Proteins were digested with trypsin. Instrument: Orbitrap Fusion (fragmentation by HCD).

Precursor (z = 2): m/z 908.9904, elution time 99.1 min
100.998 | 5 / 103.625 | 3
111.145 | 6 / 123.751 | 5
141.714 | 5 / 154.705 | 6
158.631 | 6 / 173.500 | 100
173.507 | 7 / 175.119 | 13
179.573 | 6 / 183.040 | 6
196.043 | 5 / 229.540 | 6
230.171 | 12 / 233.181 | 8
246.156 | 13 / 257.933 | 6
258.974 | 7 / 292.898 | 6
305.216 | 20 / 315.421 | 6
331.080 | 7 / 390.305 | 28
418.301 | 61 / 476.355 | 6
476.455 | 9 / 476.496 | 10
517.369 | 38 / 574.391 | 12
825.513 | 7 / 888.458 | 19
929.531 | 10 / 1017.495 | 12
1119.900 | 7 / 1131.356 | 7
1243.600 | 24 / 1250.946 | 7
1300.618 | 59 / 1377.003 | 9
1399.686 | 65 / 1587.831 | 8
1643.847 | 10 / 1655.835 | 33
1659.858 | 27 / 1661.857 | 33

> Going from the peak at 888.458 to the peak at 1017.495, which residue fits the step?
It works out to 129.037, which fits glutamate (E) (residue mass 129.043).

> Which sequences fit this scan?
(tmtpro)-IVGPEENLSQAEAR
Reliability: secure

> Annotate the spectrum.
175.119 (y1); 246.156 (y2); 888.458 (y8); 1017.495 (y9); 1243.600 (y11); 1300.618 (y12); 1399.686 (y13); 418.301 (b1); 517.369 (b2); 574.391 (b3); 929.531 (b6); 390.305 (a1); 305.216 (whole tag)

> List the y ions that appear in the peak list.
y1, y2, y8, y9, y11, y12 and y13.

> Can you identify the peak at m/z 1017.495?
At m/z 1017.495: y9, corresponding to the last 9 residues (ENLSQAEAR), charge 1+.